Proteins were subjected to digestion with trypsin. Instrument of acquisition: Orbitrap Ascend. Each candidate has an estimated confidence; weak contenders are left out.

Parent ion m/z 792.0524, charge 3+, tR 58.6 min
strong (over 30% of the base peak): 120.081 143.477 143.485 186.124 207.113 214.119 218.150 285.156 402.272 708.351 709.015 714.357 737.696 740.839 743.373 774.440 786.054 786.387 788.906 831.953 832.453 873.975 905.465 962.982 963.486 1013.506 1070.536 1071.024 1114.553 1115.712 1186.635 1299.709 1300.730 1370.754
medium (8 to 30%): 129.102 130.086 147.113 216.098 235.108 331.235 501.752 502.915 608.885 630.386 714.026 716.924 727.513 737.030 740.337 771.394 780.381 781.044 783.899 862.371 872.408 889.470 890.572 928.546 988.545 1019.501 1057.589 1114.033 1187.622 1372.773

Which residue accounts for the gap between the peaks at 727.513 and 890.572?
For a gap of 163.059, the match is tyrosine (Y), with residue mass 163.063.

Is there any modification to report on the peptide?
Yes (oxidation on M6 and deamidation on N7).

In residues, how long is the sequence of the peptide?
21 residues long.

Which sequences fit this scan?
FSNTDM[+15.9949]N[+0.9840]DSETPKYLLVALAK, 99%

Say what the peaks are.
120.081  F immonium
963.486  y17++ M+1
786.387  parent-NH3+++
1013.506  y18++
832.453  y15++ M+1
962.982  y17++
905.465  y16++
207.113  a2
831.953  y15++
1070.536  y19++
774.440  y14++
714.357  y19+++ M+1
786.054  parent-H2O+++
218.150  y2
402.272  y4
1115.712  y10
890.572  y8
235.108  b2
716.924  y13++
129.102  y1-H2O
714.026  y19+++
147.113  y1
331.235  y3
608.885  y11++
727.513  y7
130.086  y1-NH3